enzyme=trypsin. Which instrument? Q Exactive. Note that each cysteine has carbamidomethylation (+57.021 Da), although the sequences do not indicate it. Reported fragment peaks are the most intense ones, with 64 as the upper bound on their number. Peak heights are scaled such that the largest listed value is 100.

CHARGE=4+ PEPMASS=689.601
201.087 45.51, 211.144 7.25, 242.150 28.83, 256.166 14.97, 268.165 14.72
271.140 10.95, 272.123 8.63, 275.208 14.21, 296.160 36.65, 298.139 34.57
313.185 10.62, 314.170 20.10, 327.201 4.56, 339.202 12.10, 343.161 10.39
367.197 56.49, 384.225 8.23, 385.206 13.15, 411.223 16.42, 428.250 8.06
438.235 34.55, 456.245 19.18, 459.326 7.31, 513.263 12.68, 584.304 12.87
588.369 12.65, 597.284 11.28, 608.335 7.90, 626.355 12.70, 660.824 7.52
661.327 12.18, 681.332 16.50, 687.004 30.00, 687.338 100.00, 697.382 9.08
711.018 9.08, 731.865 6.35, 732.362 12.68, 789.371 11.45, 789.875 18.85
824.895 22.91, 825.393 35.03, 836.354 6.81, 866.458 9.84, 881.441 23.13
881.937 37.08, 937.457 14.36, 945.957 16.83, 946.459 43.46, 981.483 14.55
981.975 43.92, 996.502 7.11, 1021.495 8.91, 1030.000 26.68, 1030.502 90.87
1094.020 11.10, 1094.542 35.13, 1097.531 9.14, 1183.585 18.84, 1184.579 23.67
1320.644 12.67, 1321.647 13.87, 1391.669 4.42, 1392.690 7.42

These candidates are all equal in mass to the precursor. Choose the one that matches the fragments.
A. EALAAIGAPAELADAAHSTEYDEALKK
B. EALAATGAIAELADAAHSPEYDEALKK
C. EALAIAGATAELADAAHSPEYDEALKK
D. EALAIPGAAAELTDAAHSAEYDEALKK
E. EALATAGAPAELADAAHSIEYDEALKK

Best fit: A

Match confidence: near certain, 99%
Peak identities: y2 at 275.21; y4 at 459.33; y5 at 588.37; y7 at 866.46; y10 at 1183.59; y11 at 1320.64; y11²⁺ at 660.82; y12 at 1391.67; y13²⁺ at 731.87; y14²⁺ at 789.37; y15²⁺ at 824.90; y16²⁺ at 881.44; y17²⁺ at 945.96; y18²⁺ at 981.48; y19²⁺ at 1030.00; y19³⁺ at 687.00; y21²⁺ at 1094.02; b2 at 201.09; b3 at 314.17; b4 at 385.21; b5 at 456.25; b7 at 626.36; b8 at 697.38; y12-H2O²⁺ at 687.34; y17-NH3²⁺ at 937.46; y19-NH3²⁺ at 1021.50; b3-H2O at 296.16; b4-H2O at 367.20; b5-H2O at 438.24; b7-H2O at 608.34; a5 at 428.25; int AIG at 242.15; int ALA at 256.17; int PAE at 298.14; int AAIG at 313.19; int ALAA at 327.20; int IGAP at 339.20; int PAEL at 411.22; int PAELAD at 597.28; y11²⁺+i at 661.33; y14²⁺+i at 789.88; y15²⁺+i at 825.39; y16²⁺+i at 881.94; y10+i at 1184.58; y11+i at 1321.65